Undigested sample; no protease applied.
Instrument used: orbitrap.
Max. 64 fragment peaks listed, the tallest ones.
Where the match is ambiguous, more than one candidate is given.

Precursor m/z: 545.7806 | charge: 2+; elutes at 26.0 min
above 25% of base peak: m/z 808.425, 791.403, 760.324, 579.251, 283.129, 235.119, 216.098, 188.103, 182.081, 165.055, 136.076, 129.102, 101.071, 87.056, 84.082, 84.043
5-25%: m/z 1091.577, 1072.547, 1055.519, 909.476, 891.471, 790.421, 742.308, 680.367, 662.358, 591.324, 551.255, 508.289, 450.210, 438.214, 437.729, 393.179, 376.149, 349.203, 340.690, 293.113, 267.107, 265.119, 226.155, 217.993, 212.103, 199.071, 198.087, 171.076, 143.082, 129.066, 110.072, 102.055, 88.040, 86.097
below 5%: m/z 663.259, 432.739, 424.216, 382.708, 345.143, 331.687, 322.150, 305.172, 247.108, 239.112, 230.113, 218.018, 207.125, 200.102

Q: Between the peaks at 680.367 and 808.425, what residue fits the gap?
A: The gap amounts to 128.058; the matching residue is glutamine (Q) at residue mass 128.059.

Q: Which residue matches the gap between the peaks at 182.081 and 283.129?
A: The gap comes to 101.048. The residue that fits is threonine (T), residue mass 101.048.

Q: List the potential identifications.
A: KLEHTAQTY - almost certain

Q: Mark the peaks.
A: [(84.043, "imm E-H2O"), (84.082, "imm K-NH3"), (86.097, "imm L/I"), (101.071, "imm Q"), (102.055, "imm E"), (110.072, "imm H"), (136.076, "imm Y"), (182.081, "y1"), (265.119, "y2-H2O"), (283.129, "y2"), (305.172, "b5 2+"), (331.687, "b6-H2O 2+"), (340.690, "b6 2+"), (393.179, "y3-H2O"), (508.289, "b4"), (591.324, "b5-H2O"), (662.358, "b6-H2O"), (680.367, "b6"), (790.421, "b7-H2O"), (791.403, "b7-NH3"), (808.425, "b7"), (891.471, "b8-H2O"), (909.476, "b8")]